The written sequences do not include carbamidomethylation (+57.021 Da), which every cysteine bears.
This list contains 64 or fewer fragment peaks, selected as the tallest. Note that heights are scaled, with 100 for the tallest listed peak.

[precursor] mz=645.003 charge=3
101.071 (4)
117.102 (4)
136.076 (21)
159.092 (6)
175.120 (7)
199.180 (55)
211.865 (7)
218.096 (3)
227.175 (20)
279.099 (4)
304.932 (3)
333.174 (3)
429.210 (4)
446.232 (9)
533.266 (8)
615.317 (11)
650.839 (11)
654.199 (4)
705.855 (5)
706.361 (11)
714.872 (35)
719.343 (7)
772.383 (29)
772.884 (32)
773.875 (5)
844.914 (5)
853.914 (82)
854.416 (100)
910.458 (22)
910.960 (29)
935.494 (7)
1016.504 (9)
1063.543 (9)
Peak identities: 101.071 = imm Q, 136.076 = imm Y, 159.092 = imm W, 175.120 = y1, 199.180 = a2, 227.175 = b2, 279.099 = int YD, 429.210 = y4-NH3, 446.232 = y4, 533.266 = y5, 615.317 = y11^2+, 650.839 = y12^2+, 705.855 = y13-H2O^2+, 706.361 = y13-NH3^2+, 714.872 = y13^2+, 719.343 = y6, 772.383 = y14^2+, 772.884 = y14^2+ M+1, 844.914 = y15-H2O^2+, 853.914 = y15^2+, 854.416 = y15^2+ M+1, 910.458 = y16^2+, 910.960 = y16^2+ M+1, 1016.504 = y9
Suggested sequence: ILYDQAGRPSLWSPSSR
How sure: firm, 99%
Modifications: none | Calculated mass: 1931.9854 Da | Bonds covered: 11 of 16 | Measured neutral mass: 1931.987 Da | Order not shown by the fragments: G7-R8, P9-L11, P14-S16

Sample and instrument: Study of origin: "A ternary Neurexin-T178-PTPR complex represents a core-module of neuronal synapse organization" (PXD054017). The study's record names Mus musculus and Rattus norvegicus. The proteins had been digested by trypsin.